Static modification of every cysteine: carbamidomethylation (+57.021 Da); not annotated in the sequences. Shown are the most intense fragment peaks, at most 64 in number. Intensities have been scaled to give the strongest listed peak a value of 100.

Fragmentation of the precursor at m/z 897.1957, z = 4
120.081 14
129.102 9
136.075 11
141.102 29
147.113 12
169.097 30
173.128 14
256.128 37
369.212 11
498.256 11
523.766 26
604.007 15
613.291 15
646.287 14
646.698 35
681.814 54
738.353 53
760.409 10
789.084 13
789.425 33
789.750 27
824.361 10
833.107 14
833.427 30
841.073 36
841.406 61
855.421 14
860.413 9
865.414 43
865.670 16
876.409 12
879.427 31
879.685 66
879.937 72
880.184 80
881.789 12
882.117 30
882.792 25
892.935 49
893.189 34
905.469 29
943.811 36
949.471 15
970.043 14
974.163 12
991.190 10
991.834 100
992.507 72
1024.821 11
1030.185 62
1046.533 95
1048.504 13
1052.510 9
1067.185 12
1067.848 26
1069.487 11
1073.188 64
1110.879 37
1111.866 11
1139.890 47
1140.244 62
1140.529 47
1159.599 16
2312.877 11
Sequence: APSLEDGSDAFMSPQDVRGTSENLPERSVPLRK
Estimated confidence: 0.90
Modifications: none | Formula: C151H245N45O54S | Backbone bonds with an ion: 11 of 32 | Species: Homo sapiens | Observed mass: 3584.754 Da
Peak labels: [(120.081, "immonium F"), (129.102, "y1-H2O"), (141.102, "a2"), (147.113, "y1"), (169.097, "b2"), (256.128, "b3"), (369.212, "b4"), (498.256, "b5"), (646.698, "y17+++"), (789.084, "y21+++"), (789.425, "y21+++ M+1"), (881.789, "y23+++"), (882.117, "y23+++ M+1"), (892.935, "precursor-NH3++++"), (893.189, "precursor-NH3++++ M+1"), (905.469, "y24+++"), (943.811, "y25+++"), (991.834, "y27+++"), (1073.188, "y29+++"), (1110.879, "y30+++"), (1139.890, "y31+++")]

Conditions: The sample material stems from Homo sapiens. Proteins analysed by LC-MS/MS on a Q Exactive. Sample conditions: method: Q Exactive, LC-MS/MS. Protease used: trypsin. Ion dissociation was performed by HCD.